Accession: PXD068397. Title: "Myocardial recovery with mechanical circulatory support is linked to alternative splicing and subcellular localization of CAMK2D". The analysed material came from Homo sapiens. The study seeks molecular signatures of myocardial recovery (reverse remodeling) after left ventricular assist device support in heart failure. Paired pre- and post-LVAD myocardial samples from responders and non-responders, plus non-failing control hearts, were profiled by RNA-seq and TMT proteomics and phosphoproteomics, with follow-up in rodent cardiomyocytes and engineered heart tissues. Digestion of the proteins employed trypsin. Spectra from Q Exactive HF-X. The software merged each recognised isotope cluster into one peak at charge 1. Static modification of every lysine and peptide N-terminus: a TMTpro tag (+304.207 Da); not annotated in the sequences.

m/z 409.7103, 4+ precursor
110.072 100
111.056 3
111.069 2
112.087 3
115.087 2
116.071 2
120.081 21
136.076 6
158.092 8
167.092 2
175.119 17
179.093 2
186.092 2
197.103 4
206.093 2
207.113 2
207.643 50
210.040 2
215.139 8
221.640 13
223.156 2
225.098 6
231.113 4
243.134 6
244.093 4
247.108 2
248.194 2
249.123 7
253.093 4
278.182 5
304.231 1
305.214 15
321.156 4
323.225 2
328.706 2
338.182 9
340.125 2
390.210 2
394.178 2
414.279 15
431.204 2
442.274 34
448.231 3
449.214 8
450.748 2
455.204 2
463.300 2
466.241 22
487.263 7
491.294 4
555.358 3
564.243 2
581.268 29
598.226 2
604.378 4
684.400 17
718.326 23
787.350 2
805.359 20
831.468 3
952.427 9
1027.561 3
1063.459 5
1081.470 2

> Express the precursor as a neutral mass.
From (m/z − 1.00728) × 4 we get 1634.812 Da.

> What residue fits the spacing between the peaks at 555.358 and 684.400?
Subtraction gives 129.042, which matches the residue mass of glutamate (E) (129.043).

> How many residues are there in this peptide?
10 residues in total.

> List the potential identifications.
1) HLEFSHDQYR (confidence 99%)

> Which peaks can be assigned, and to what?
imm(H) at 110.07 | b1 at 442.27 | y4 at 581.27 | y5 at 718.33 | y3 at 466.24 | imm(F) at 120.08 | y6 at 805.36 | b3 at 684.40 | y1 at 175.12 | a1 at 414.28 | intact tag at 305.21 | b1++ at 221.64 | y2 at 338.18 | y7 at 952.43 | y3-NH3 at 449.21 | y1-NH3 at 158.09 | LE-CO internal at 215.14 | SH internal at 225.10 | LE internal at 243.13 | imm(Y) at 136.08 | y8-H2O at 1063.46 | b2++ at 278.18 | y2-NH3 at 321.16 | SH-CO internal at 197.10 | HD internal at 253.09 | DQ internal at 244.09 | y3-H2O at 448.23 | b4 at 831.47 | b2 at 555.36 | imm(R-NH3) at 112.09 | SHD internal at 340.13 | y8 at 1081.47 | y6-H2O++ at 394.18 | y4-NH3 at 564.24 | b5-H2O++ at 450.75 | y6-H2O at 787.35